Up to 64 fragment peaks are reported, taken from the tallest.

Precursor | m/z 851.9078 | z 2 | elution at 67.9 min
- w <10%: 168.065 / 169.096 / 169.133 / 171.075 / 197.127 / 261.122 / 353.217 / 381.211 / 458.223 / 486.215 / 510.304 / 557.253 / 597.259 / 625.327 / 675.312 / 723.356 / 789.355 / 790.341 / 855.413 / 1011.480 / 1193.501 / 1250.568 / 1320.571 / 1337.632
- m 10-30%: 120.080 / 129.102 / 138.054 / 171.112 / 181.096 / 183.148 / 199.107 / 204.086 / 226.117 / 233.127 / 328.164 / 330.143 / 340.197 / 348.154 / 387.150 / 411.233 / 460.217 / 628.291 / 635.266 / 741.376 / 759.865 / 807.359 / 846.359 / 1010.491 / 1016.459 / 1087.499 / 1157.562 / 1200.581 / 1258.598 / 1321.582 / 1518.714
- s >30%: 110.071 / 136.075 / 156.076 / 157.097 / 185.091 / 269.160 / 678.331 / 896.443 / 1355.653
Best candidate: SPYPTFNPSSDVAALH
Probability: 0.99
Could also be: none close
Modified residues: none; Monoisotopic mass: 1701.7999 Da; Explained intensity: 74%; Backbone bonds with an ion: 12 of 15; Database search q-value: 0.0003; Protein match: Annexin A1 (ANXA1, P04083); Protein's organism: Homo sapiens; Measured neutral mass: 1701.801 Da
Assignments:
- 110.071: H immonium
- 120.080: F immonium
- 136.075: Y immonium
- 156.076: y1
- 157.097: a2
- 171.112: VA internal
- 181.096: PT-H2O internal
- 185.091: b2
- 199.107: PT internal
- 233.127: PY-CO internal
- 261.122: PY internal
- 269.160: y2
- 330.143: b3-H2O
- 340.197: y3
- 348.154: b3
- 387.150: PSSD internal
- 411.233: y4
- 460.217: PTFN internal
- 486.215: PSSDV internal
- 510.304: y5
- 557.253: PSSDVA internal
- 625.327: y6
- 675.312: b6-H2O
- 678.331: y13++
- 759.865: y14++
- 789.355: b7-H2O
- 790.341: b7-NH3
- 807.359: b7
- 896.443: y9
- 1010.491: y10
- 1157.562: y11
- 1193.501: b11
- 1258.598: y12
- 1337.632: y13-H2O
- 1355.653: y13
- 1518.714: y14

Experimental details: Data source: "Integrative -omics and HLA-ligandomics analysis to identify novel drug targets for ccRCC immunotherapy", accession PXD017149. Sample source (organism): Homo sapiens. HLA ligandomics of clear cell renal cell carcinoma tumors, paired non-tumor kidney tissue and benign tissues was used to find tumor-exclusive HLA-presented peptides. These were intersected with ccRCC-enriched pathway genes from transcriptomics to propose immunotherapy targets. The sample: material: tumor tissue; clinical group: clear cell renal cell carcinoma; extract: HLA class II peptides (Tü39 and L243 immunoprecipitation). The peptides under study were measured in the absence of a protease digestion step. Precursors were fragmented using HCD; instrument: LTQ Orbitrap.